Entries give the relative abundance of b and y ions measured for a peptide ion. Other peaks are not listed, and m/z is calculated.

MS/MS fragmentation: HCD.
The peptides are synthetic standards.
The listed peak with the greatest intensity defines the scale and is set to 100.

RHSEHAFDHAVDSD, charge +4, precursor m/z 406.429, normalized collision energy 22
> [134.04,28] y1
> [221.08,5] y2
> [255.62,1] b4 2+
> [294.17,1] b2
> [324.15,13] b5 2+
> [327.48,1] b8 3+
> [359.67,7] b6 2+
> [373.17,31] b9 3+
> [396.85,36] b10 3+
> [429.87,14] b11 3+
> [433.21,1] b7 2+
> [468.21,100] b12 3+
> [490.72,8] b8 2+
> [497.22,44] b13 3+
> [510.24,6] b4
> [559.25,24] b9 2+
> [594.77,23] b10 2+
> [644.30,3] b11 2+
> [647.30,1] b5
> [701.82,11] b12 2+
> [980.43,3] b8

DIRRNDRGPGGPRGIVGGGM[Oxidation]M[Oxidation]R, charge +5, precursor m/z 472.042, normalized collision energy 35
> [175.12,50] y1
> [235.10,4] y3 2+
> [263.61,11] y4 2+
> [271.16,18] b4 2+
> [292.12,11] y5 2+
> [309.50,12] b7 3+
> [320.63,5] y6 2+
> [322.15,25] y2
> [328.19,17] b5 2+
> [328.51,12] b8 3+
> [385.22,4] b3
> [385.70,26] b6 2+
> [398.87,9] b11 3+
> [463.75,5] b7 2+
> [483.26,5] b13 3+
> [502.27,23] b14 3+
> [526.21,9] y4
> [539.96,33] b15 3+
> [572.98,24] b16 3+
> [583.23,8] y5
> [591.99,45] b17 3+
> [611.00,45] b18 3+
> [630.01,100] b19 3+
> [640.25,24] y6
> [655.36,10] b5
> [679.02,5] b20 3+

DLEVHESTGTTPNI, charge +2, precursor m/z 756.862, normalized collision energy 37
> [132.10,3] y1
> [229.12,38] b2
> [246.14,40] y2
> [343.20,100] y3
> [358.16,29] b3
> [444.25,7] y4
> [457.23,7] b4
> [594.29,38] b5
> [723.33,41] b6
> [810.36,16] b7
> [911.41,6] b8
> [968.43,7] b9
> [1069.48,5] b10
> [1170.53,3] b11

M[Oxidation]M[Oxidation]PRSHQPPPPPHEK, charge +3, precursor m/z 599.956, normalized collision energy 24
> [276.16,4] y2
> [295.08,3] b2
> [352.69,7] y6 2+
> [386.67,4] b6 2+
> [401.22,8] y7 2+
> [449.74,100] y8 2+
> [450.69,76] b7 2+
> [499.22,11] b8 2+
> [547.75,5] b9 2+
> [607.32,4] y5
> [704.37,17] y6
> [752.39,7] y13 2+
> [761.86,3] b13 2+
> [772.32,13] b6
> [801.43,10] y7
> [898.48,42] y8
> [900.38,46] b7

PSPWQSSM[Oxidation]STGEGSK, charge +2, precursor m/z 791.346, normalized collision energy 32
> [147.11,9] y1
> [185.09,25] b2
> [234.14,7] y2
> [291.17,30] y3
> [420.21,7] y4
> [468.22,6] b4
> [477.23,24] y5
> [578.28,18] y6
> [596.28,8] b5
> [650.78,11] y12 2+
> [665.31,24] y7
> [683.31,3] b6
> [699.30,100] y13 2+
> [742.82,15] y14 2+
> [812.35,9] y8
> [899.38,27] y9
> [986.41,81] y10
> [1114.47,56] y11
> [1300.55,21] y12
> [1397.60,15] y13
> [1484.63,6] y14

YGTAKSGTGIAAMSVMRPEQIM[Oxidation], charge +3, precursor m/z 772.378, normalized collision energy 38
> [166.05,100] y1
> [221.09,12] b2
> [279.14,17] y2
> [322.14,13] b3
> [393.18,5] b4
> [407.20,2] y3
> [468.74,6] b10 2+
> [504.26,6] b11 2+
> [521.27,6] b5
> [605.30,2] b13 2+
> [608.30,6] b6
> [633.29,7] y5
> [665.33,4] b7
> [766.37,3] b8
> [789.39,9] y6
> [823.39,31] b9
> [841.92,3] b17 2+
> [920.43,23] y7
> [936.48,17] b10
> [1007.52,10] b11
> [1019.50,10] y8
> [1075.54,4] b21 2+
> [1078.55,11] b12

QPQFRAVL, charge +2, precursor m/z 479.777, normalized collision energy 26
> [132.10,94] y1
> [226.12,6] b2
> [231.17,23] y2
> [367.22,9] y6 2+
> [414.23,50] b7 2+
> [415.75,32] y7 2+
> [458.31,48] y4
> [605.38,90] y5
> [728.38,10] b6
> [733.44,100] y6
> [830.49,7] y7

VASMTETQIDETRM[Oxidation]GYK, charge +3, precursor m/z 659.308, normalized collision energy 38
> [147.11,30] y1
> [171.11,100] b2
> [258.14,40] b3
> [310.18,13] y2
> [367.20,6] y3
> [564.77,5] y9 2+
> [670.33,5] y5
> [679.32,21] y11 2+
> [771.38,14] y6
> [794.37,13] y13 2+
> [900.42,22] y7
> [903.41,6] y15 2+
> [1015.45,39] y8
> [1128.54,27] y9
> [1256.59,5] y10
> [1357.64,5] y11